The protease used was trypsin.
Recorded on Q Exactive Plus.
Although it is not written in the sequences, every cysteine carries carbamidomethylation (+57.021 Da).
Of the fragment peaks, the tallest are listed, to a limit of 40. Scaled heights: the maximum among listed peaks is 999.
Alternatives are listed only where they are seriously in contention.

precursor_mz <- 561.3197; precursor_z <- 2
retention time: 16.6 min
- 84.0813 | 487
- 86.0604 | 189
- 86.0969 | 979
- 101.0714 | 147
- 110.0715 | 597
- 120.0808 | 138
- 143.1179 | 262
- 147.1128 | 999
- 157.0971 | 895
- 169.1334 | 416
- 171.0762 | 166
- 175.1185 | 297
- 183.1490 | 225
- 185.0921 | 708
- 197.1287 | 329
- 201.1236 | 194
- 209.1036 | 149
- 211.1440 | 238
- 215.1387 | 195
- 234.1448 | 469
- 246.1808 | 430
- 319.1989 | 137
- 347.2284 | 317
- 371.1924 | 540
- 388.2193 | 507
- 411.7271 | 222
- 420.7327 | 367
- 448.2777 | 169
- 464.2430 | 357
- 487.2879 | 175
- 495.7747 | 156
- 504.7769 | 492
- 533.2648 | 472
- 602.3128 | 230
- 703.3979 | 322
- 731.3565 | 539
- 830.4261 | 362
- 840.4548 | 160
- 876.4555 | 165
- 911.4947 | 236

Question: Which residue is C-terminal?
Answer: Lysine, i.e. K.

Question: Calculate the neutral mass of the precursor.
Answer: Neutral mass: 1120.625 Da; formula: (m/z − 1.00728) × 2.

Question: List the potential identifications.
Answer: LPAHTVQEVK [very strong, 99%]

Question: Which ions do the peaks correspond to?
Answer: 147.1128 = y1, 246.1808 = y2, 703.3979 = y6, 840.4548 = y7, 420.7327 = y7^2+, 911.4947 = y8, 504.7769 = y9^2+, 211.1440 = b2, 876.4555 = b8, 411.7271 = y7-H2O^2+, 495.7747 = y9-H2O^2+, 183.1490 = a2, 84.0813 = immonium K-NH3, 86.0969 = immonium L/I, 101.0714 = immonium Q, 110.0715 = immonium H

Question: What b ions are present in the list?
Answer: b2 and b8.